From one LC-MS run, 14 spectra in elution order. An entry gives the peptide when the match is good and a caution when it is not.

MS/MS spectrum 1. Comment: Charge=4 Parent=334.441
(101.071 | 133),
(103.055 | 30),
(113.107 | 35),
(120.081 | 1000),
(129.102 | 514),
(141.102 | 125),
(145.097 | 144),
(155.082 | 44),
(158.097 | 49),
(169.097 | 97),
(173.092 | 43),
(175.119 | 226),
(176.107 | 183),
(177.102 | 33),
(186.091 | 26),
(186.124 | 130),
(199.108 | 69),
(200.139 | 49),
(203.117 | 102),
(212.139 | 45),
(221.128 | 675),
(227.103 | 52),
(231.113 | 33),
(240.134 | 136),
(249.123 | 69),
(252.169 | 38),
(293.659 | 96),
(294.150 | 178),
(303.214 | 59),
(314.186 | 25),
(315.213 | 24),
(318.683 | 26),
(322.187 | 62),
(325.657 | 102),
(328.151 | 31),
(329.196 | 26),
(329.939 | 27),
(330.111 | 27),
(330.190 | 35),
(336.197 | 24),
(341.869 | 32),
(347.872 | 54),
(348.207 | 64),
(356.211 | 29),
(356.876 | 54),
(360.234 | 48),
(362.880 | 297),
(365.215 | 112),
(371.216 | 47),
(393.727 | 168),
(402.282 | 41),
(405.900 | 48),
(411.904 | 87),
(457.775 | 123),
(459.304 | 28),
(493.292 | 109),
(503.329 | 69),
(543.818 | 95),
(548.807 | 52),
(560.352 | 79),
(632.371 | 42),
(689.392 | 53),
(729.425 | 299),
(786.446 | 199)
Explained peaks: y(1) 175.119, y(2) 303.214, y(3) 402.282, y(4) 503.329, y(4)(2+) 252.169, y(5) 689.392, y(6) 786.446, y(6)(2+) 393.727, y(7)(2+) 457.775, y(8)(2+) 493.292, y(8)(3+) 329.196, y(9)(2+) 543.818, y(9)(3+) 362.880, y(10)(3+) 411.904, b(2) 249.123, y(5)-18(2+) 336.197, b(2)-18 231.113, a(2) 221.128, precursor-18(4+) 329.939, TA-28 internal 145.097, TA-18 internal 155.082, TA internal 173.092, AK internal 200.139, immonium F 120.081, precursor-18(4+) M+1 330.190
Top candidate: TFTAKPE(+57.02)TVKR
ID confidence: 0.35
Runners-up: TFTAK(+57.02)PETVKR (0.30); none of these (0.35)
Localization is not certain.

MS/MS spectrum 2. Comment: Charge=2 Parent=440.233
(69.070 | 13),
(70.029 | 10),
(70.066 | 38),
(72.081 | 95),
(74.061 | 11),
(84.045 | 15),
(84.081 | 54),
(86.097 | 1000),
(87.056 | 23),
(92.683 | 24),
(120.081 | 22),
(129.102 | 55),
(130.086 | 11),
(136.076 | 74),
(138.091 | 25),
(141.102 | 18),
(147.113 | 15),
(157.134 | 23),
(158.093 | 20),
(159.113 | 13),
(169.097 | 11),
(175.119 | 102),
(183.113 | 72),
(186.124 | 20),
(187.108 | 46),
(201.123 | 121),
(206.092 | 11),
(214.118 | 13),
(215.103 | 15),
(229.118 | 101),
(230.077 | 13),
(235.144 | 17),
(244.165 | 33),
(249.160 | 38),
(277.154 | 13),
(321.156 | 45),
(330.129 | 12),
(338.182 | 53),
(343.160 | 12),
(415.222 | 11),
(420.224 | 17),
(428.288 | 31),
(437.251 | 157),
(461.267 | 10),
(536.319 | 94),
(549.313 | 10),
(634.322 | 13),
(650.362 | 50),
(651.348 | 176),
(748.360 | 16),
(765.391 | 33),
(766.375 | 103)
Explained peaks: y(1) 175.119, y(2) 338.182, y(3) 437.251, y(4) 536.319, y(5) 651.348, y(6) 766.375, b(2) 229.118, y(1)-17 158.093, y(2)-17 321.156, y(3)-17 420.224, y(5)-17 634.322, y(6)-18 748.360, a(2) 201.123, N(+0.98)V-28 internal 187.108, N(+0.98)V internal 215.103, DN(+0.98)V internal 330.129, immonium V 72.081, immonium L/I 86.097, immonium Y 136.076
Top candidate: LDN(+0.98)VVYR
ID confidence: 0.99
Share of listed intensity explained: 75%
Backbone bonds with an ion: 6 of 6
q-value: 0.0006
Residues the ladder does not order: none

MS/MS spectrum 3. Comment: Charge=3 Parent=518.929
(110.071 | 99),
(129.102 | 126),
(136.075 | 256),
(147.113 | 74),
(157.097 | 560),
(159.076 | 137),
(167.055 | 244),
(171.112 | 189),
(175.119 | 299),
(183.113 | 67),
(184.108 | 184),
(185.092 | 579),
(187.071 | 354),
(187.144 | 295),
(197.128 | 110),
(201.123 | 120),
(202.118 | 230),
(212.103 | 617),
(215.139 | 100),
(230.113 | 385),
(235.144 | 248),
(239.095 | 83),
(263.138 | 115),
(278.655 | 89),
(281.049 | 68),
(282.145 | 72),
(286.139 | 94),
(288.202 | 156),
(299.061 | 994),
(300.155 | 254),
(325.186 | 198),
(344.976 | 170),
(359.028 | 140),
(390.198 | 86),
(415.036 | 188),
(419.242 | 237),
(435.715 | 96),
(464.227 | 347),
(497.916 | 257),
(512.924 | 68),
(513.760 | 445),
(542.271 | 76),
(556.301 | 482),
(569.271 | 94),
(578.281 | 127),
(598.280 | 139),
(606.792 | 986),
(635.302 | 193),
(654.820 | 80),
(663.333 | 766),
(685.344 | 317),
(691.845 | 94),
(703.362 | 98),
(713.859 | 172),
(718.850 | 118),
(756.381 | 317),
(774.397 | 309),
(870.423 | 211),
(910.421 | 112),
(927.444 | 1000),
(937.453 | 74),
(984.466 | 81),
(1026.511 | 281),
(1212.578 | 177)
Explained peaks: y(1) 175.119, y(2) 288.202, y(3) 419.242, y(4) 556.301, y(4)(2+) 278.655, y(6) 756.381, y(7)(2+) 435.715, y(8) 927.444, y(8)(2+) 464.227, y(9) 1026.511, y(9)(2+) 513.760, y(10)(2+) 578.281, y(11) 1212.578, y(11)(2+) 606.792, y(12)(2+) 663.333, y(13)(2+) 713.859, b(2) 230.113, b(7) 685.344, b(9) 870.423, y(8)-17 910.421, y(10)-18(2+) 569.271, y(11)-17(2+) 598.280, y(12)-17(2+) 654.820, b(2)-18 212.103, b(3)-18 325.186, a(2) 202.118, precursor-18(3+) 512.924, VG-28 internal 129.102, VG internal 157.097, GE-28 internal 159.076, LG internal 171.112, GE internal 187.071, TL-28 internal 187.144, TL-18 internal 197.128, TL internal 215.139, LGE-18 internal 282.145, GEV internal 286.139, LGE internal 300.155, immonium H 110.071
Top candidate: (+57.02)-ATLGEVGNAEHMLR
ID confidence: 0.80
Runners-up: none of these (0.20)

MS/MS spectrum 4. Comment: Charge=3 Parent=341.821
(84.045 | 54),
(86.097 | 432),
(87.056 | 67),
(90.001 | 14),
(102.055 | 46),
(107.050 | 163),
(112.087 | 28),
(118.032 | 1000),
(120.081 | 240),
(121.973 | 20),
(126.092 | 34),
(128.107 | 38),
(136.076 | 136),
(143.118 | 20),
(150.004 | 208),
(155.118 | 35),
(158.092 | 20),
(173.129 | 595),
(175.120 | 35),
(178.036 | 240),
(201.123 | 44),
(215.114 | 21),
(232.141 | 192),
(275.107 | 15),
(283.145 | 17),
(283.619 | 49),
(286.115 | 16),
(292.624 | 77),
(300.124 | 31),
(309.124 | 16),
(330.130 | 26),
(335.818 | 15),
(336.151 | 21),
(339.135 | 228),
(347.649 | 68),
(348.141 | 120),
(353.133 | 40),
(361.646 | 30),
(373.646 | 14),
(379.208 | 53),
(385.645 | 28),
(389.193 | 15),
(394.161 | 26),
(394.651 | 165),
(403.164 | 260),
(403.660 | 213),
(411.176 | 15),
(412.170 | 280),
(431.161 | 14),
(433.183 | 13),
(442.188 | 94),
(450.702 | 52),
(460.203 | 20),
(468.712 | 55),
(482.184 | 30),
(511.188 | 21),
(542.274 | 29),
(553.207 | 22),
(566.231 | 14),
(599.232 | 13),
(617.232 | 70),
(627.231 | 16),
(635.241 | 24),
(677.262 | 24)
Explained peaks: y(1) 175.120, y(2) 232.141, y(3) 379.208, y(4) 542.274, y(6)(2+) 412.170, y(7)(2+) 468.712, b(2) 201.123, b(4) 482.184, y(1)-17 158.092, y(2)-17 215.114, y(6)-18(2+) 403.164, y(6)-17(2+) 403.660, y(7)-17(2+) 460.203, b(5)-18 627.231, a(2) 173.129, precursor-18(3+) 335.818, immonium Q-17 84.045, immonium L/I 86.097, immonium R-17 112.087, immonium F 120.081, immonium Y 136.076
Top candidate: SLEQYFGR and an aluminium ion in place of three protons (+23.958 Da), position not fixed by the fragments
ID confidence: 0.90

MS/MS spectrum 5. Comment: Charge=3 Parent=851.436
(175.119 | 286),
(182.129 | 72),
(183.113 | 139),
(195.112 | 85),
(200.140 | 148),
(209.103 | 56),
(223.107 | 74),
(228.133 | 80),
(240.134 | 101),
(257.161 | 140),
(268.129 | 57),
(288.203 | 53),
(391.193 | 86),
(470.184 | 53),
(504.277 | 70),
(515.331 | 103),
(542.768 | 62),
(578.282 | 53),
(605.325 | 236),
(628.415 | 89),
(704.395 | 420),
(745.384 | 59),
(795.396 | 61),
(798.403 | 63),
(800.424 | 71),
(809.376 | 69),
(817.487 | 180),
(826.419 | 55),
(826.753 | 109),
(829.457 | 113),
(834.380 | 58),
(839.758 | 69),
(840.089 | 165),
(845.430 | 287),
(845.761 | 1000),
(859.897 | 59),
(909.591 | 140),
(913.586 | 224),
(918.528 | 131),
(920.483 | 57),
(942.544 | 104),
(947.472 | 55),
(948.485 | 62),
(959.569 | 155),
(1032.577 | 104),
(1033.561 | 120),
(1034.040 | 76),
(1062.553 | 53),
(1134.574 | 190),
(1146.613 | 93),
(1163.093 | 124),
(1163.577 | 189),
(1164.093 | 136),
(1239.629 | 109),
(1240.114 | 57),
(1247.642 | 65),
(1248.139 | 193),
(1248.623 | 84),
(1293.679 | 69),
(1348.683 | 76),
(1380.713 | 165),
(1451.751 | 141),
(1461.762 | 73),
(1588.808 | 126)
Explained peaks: y(1) 175.119, y(3) 391.193, y(4) 504.277, y(5) 605.325, y(6) 704.395, y(7) 817.487, y(8) 918.528, y(9) 1032.577, y(10) 1146.613, y(11) 1293.679, y(12) 1380.713, y(13) 1451.751, y(14) 1588.808, y(16)(2+) 948.485, y(21)(2+) 1163.093, b(2) 228.133, b(5)-17 470.184, b(8)-17 834.380, b(10)-17(2+) 542.768, b(11)-17(2+) 578.282, b(15)-17(2+) 809.376, b(16)-17(2+) 859.897, a(2) 200.140, precursor-18(3+) 845.430, precursor-17(3+) 845.761, HA internal 209.103
Top candidate: QVSDGVAH(+57.02)IHASFNNTIVTITDR
ID confidence: 0.65
Runners-up: (+57.02)-QVSDGVAHIHASFNNTIVTITDR (0.05); none of these (0.30)
Localization is not certain.

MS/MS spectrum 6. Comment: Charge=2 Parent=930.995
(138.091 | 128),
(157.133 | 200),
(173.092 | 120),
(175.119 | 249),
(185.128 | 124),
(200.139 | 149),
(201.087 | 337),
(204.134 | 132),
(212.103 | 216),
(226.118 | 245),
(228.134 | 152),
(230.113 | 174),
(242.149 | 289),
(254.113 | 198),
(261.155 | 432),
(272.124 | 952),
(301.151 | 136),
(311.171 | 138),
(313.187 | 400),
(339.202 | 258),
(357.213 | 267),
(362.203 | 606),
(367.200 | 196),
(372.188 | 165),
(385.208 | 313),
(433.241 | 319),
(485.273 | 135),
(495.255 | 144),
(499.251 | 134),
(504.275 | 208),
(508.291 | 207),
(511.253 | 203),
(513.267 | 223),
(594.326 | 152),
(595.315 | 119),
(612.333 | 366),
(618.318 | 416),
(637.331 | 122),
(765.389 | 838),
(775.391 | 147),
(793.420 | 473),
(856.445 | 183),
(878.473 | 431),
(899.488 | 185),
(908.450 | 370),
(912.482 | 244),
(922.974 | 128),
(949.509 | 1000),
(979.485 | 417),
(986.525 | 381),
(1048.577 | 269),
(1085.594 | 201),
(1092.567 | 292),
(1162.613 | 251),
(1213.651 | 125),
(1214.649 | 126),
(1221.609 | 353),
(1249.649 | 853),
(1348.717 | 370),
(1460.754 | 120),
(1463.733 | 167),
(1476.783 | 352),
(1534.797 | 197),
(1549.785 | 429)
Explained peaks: y(1) 175.119, y(8) 899.488, y(9) 986.525, y(10) 1085.594, y(11) 1213.651, y(13) 1463.733, y(14) 1534.797, b(5) 485.273, y(11) M+1 1214.649
Top candidate: VNIASYQVSPNDVVSIR
ID confidence: 0.90
Share of listed intensity explained: 10%
Backbone bonds with an ion: 8 of 16
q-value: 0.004
Specificity: one end was not made by the enzyme
Residues the ladder does not order: V1-I3, P10-I16

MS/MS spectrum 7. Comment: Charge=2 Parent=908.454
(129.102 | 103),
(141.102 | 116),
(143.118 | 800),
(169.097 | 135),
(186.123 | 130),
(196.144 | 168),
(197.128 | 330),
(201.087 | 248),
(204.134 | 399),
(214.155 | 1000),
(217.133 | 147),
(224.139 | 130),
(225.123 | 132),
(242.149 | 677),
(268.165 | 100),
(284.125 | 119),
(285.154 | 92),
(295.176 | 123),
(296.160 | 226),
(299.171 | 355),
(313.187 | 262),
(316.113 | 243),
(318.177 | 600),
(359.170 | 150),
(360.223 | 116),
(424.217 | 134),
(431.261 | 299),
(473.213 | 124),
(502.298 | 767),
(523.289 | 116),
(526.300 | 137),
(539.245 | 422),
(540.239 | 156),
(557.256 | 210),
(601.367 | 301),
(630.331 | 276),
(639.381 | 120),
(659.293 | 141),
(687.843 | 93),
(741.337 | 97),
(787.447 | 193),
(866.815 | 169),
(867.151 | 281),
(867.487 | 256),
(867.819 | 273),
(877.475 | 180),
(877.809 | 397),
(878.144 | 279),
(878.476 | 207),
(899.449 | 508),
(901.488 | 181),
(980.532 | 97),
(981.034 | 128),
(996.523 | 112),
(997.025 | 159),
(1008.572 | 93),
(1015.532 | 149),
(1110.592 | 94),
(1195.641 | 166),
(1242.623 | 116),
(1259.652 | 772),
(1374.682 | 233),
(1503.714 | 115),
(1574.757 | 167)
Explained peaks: none made
Top candidate: unassigned

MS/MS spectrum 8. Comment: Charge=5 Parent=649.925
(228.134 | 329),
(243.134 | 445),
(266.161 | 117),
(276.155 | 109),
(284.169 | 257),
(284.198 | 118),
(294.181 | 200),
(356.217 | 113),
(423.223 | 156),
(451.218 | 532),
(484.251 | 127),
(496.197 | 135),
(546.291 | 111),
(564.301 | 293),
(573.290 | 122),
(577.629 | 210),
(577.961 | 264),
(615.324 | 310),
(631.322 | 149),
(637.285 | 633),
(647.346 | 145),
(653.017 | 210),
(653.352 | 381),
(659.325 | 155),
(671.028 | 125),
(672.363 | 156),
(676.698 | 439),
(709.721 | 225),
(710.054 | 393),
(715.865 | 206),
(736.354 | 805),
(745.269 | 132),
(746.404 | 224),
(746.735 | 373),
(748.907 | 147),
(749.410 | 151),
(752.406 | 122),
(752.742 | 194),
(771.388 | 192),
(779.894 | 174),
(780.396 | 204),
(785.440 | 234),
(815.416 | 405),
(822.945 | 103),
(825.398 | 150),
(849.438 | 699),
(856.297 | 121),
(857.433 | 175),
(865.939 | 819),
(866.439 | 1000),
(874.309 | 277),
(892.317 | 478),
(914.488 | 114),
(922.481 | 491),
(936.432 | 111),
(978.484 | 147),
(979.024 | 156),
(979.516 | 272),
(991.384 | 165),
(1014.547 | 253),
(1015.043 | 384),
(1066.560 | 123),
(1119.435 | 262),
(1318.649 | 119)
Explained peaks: y(2) 284.169, y(4) 484.251, y(5) 631.322, y(7) 825.398, y(11)(2+) 659.325, y(12)(2+) 715.865, y(13)(2+) 779.894, y(14)(2+) 815.416, y(15)(2+) 865.939, y(15)(3+) 577.629, y(16)(2+) 922.481, y(16)(3+) 615.324, y(17)(2+) 979.024, y(17)(3+) 653.017, y(18)(2+) 1014.547, y(18)(3+) 676.698, y(19)(3+) 709.721, y(20)(3+) 752.406, b(9) 892.317, b(10) 991.384, y(2)-18 266.161, y(8)-17 936.432, y(13)-17(2+) 771.388, y(15)-17(2+) 857.433, b(8)-18 745.269, b(9)-18 874.309, VQ internal 228.134, VAL internal 284.198, y(15)(3+) M+1 577.961, y(17)(3+) M+1 653.352, y(19)(3+) M+1 710.054, y(20)(3+) M+1 752.742, y(13)(2+) M+1 780.396, y(15)(2+) M+1 866.439, y(18)(2+) M+1 1015.043
Top candidate: (+43.01)-GTNDSGSTEVQVALLTAQINHLQGHFAEHK
ID confidence: 0.45
Runners-up: none of these (0.55)

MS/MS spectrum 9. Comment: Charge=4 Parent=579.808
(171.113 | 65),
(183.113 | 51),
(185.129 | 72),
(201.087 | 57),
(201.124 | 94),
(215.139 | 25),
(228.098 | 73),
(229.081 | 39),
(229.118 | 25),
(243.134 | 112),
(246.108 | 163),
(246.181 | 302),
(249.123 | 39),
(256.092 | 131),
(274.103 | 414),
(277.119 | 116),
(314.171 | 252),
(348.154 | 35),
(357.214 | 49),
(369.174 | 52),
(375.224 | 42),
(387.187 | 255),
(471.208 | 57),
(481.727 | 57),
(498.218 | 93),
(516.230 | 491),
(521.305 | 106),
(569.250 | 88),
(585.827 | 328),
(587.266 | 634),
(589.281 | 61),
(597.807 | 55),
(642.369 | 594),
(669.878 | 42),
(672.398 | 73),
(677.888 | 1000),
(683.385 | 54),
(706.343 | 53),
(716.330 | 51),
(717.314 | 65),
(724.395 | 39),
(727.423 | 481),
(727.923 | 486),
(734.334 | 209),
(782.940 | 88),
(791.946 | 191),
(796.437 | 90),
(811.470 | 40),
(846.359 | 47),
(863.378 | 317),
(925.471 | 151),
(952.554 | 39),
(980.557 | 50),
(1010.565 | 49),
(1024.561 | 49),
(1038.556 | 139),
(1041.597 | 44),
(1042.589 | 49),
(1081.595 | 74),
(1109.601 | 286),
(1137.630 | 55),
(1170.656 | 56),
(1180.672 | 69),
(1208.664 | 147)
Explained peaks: y(2) 246.181, y(3) 375.224, y(6) 672.398, y(9) 1041.597, y(9)(2+) 521.305, y(10) 1170.656, y(10)(2+) 585.827, y(11)(2+) 642.369, y(12)(2+) 677.888, y(13)(2+) 727.423, y(14)(2+) 791.946, b(2) 274.103, b(3) 387.187, b(4) 516.230, b(5) 587.266, b(6) 734.334, b(7) 863.378, y(3)-18 357.214, y(7)-17 811.470, y(14)-18(2+) 782.940, b(2)-18 256.092, b(3)-18 369.174, b(4)-18 498.218, b(6)-18 716.330, a(2) 246.108, a(6) 706.343, VA internal 171.113, TV-18 internal 183.113, AL internal 185.129, EA internal 201.087, TV internal 201.124, EL-28 internal 215.139, EV internal 229.118, EL internal 243.134, FE-28 internal 249.123, FE internal 277.119, LEA internal 314.171, EAF internal 348.154, y(13)(2+) M+1 727.923
Top candidate: (+57.02)-SELEAFEVALENVRPTVEVK
ID confidence: 0.60
Runners-up: SE(+57.02)LEAFEVALENVRPTVEVK (0.10); none of these (0.30)
Localization is not certain.

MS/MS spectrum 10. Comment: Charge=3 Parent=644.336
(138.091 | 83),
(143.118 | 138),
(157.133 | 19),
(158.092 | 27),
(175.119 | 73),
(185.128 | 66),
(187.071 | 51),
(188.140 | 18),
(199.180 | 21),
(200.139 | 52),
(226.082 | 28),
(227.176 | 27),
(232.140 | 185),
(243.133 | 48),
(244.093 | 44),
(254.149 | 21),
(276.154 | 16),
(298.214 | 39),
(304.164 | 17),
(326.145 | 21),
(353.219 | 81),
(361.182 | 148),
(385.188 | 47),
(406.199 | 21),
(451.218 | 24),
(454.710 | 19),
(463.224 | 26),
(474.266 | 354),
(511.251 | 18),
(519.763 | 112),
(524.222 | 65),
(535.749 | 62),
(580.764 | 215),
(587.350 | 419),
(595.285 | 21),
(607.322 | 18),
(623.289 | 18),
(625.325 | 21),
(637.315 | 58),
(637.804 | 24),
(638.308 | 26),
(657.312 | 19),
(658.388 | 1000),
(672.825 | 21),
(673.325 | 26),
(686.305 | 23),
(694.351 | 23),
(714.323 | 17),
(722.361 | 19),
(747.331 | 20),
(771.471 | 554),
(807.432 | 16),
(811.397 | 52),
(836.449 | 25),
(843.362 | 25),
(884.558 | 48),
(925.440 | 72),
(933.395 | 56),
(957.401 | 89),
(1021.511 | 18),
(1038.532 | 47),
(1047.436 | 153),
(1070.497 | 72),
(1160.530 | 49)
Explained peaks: y(1) 175.119, y(5) 587.350, y(6) 658.388, y(7) 771.471, b(6) 747.331, b(9) 1160.530, b(9)(2+) 580.764, b(10)(2+) 637.315, b(11)(2+) 672.825, y(1)-17 158.092, b(7)-17 843.362, AL-28 internal 157.133, AL internal 185.128, b(11)(2+) M+1 673.325
Top candidate: (+57.02)-RSC(+57.02)QSALYHIAEALVR
ID confidence: 0.25
Runners-up: RSC(+57.02)QSALYH(+57.02)IAEALVR (0.05); none of these (0.70)
Localization is not certain.

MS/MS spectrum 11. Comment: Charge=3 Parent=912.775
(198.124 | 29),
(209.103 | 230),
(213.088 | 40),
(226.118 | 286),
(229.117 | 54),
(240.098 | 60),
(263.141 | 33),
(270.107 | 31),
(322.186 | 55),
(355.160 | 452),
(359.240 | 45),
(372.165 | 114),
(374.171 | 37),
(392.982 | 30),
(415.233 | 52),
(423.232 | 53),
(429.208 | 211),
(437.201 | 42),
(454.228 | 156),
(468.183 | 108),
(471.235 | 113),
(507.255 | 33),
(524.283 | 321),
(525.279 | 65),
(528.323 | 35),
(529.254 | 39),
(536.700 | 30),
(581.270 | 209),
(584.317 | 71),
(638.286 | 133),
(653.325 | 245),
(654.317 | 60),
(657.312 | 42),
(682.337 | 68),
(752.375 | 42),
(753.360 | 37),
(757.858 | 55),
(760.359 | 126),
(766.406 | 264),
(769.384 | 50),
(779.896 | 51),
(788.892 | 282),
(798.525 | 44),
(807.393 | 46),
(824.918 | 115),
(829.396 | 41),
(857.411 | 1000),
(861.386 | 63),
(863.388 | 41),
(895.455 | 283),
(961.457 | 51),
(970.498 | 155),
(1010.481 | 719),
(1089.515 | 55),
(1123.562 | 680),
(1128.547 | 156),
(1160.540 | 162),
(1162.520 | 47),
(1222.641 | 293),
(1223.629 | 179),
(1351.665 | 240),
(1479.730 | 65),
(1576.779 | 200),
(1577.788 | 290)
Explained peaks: y(2) 322.186, y(3) 423.232, y(4) 524.283, y(5) 653.325, y(6) 766.406, y(7) 895.455, y(8) 1010.481, y(9) 1123.562, y(10) 1222.641, y(11) 1351.665, y(12) 1479.730, y(13) 1576.779, y(13)(2+) 788.892, b(2) 209.103, b(3) 372.165, b(4) 471.235, b(5) 584.317, b(7) 861.386, b(9) 1089.515, b(10) 1160.540, b(13)(2+) 757.858, b(14)(2+) 807.393, y(4)-17 507.255, y(13)-18(2+) 779.896, PQ-28 internal 198.124, PQ internal 226.118, VE internal 229.117, YV internal 263.141, PQE internal 355.160, PQEV internal 454.228, PQEVID internal 682.337, y(13) M+1 1577.788
Top candidate: AHYVLM(+31.99)NVEAPQEVIDELETTFR
ID confidence: 0.85
Runners-up: none of these (0.15)
Share of listed intensity explained: 64%
Backbone bonds with an ion: 18 of 22
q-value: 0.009
Residues the ladder does not order: A1-H2, M6-N7, V8-E9, F22-R23

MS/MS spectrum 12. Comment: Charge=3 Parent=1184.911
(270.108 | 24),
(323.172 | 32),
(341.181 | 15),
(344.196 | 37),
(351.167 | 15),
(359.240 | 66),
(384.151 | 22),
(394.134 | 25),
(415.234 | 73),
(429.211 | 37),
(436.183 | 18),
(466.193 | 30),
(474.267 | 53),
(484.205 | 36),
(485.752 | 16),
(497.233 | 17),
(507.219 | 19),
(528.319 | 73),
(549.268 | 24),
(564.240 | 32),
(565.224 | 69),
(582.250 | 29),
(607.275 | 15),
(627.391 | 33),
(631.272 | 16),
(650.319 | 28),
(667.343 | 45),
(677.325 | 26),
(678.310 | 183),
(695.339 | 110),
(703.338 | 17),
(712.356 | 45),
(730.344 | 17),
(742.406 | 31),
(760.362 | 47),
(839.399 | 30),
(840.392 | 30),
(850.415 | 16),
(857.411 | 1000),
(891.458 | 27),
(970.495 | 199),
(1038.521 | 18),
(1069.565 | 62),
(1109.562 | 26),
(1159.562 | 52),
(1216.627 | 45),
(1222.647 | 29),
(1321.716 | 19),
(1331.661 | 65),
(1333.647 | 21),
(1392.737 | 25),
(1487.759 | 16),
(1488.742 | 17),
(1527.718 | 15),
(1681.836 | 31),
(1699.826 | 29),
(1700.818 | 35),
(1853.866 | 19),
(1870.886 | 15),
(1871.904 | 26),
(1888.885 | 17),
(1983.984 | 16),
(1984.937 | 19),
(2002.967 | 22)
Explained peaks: y(3) 359.240, y(4) 474.267, y(6) 703.338, y(7) 760.362, y(8) 857.411, y(8)(2+) 429.211, y(9) 970.495, y(9)(2+) 485.752, y(10) 1069.565, y(11) 1216.627, y(12) 1331.661, y(14) 1487.759, y(16) 1699.826, y(16)(2+) 850.415, b(6) 582.250, b(7) 695.339, b(9) 891.458, b(10) 1038.521, b(11) 1109.562, b(12) 1222.647, b(13) 1321.716, y(8)-18 839.399, y(8)-17 840.392, b(4)-18 394.134, b(5)-18 507.219, b(6)-18 564.240, b(6)-17 565.224, b(7)-18 677.325, b(7)-17 678.310, a(3) 270.108, a(7) 667.343, PVF internal 344.196, PGND internal 384.151, PVFA internal 415.234, PDGVD internal 484.205, PVFAI internal 528.319, PVFAIV internal 627.391, PDGVDF internal 631.272, y(16) M+1 1700.818
Top candidate: EAN(-17.03)NLGIPVFAIVDTNSDPDGVDFVIPGNDDAIR
ID confidence: 0.35
Runners-up: EANN(-17.03)LGIPVFAIVDTNSDPDGVDFVIPGNDDAIR (0.35); none of these (0.30)
Localization is not certain.

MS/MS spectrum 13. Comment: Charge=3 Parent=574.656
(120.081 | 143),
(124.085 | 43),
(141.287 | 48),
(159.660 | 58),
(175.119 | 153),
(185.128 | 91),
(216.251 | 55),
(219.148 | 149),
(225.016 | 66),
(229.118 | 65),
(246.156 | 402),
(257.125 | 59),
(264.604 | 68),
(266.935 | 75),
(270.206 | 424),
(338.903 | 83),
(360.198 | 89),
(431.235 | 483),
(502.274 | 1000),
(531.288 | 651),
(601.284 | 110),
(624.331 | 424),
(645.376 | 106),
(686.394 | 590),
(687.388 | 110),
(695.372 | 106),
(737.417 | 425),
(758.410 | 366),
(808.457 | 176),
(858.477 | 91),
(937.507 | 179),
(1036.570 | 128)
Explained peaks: y(1) 175.119, y(2) 246.156, y(3) 360.198, y(4) 431.235, y(5) 502.274, y(7) 686.394, b(6) 624.331, b(7) 737.417, b(8) 808.457, b(9) 937.507, b(10) 1036.570, LA internal 185.128, EV internal 229.118, AAN internal 257.125
Top candidate: AELE(-18.01)AKLAEVLAAANAR
ID confidence: 0.45
Runners-up: AE(-18.01)LEAKLAEVLAAANAR (0.40); none of these (0.15)
Localization is not certain.

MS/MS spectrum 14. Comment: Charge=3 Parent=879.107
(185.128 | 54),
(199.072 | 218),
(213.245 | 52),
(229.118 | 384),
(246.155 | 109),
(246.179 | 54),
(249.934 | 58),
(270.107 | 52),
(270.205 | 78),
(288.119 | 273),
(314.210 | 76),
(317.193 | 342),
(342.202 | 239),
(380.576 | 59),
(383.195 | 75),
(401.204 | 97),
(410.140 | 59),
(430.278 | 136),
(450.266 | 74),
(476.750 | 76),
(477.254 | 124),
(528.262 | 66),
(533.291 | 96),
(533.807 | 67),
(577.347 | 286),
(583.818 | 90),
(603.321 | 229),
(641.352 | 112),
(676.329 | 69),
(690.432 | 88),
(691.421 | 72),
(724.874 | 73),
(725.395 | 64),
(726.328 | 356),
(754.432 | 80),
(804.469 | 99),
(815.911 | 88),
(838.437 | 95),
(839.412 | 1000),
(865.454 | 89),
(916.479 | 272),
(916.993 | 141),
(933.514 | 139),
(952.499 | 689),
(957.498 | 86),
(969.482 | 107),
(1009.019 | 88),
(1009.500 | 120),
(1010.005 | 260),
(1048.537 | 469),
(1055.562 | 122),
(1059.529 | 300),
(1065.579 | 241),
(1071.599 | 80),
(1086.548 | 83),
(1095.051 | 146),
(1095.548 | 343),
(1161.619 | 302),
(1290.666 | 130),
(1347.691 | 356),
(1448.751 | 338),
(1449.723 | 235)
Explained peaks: y(2) 246.155, y(3) 317.193, y(4) 430.278, y(5) 577.347, y(6) 690.432, y(7) 804.469, y(8) 933.514, y(9) 1048.537, y(16)(2+) 916.479, y(17)-17(2+) 957.498
Top candidate: EM(+15.99)ALEDVLIITN(+0.98)EVDENLFLAAR
ID confidence: 0.85
Runners-up: EM(+15.99)ALEDVLIITNEVDENLFLAAR via the M+1 peak (0.05)
A deamidated peptide is hard to tell from a heavier isotope of the unmodified one.
Share of listed intensity explained: 19%
Backbone bonds with an ion: 9 of 22
Residues the ladder does not order: E1-V7, L8-V14, A22-R23

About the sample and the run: The proteins had been digested by trypsin. The experiment used HCD for fragmentation.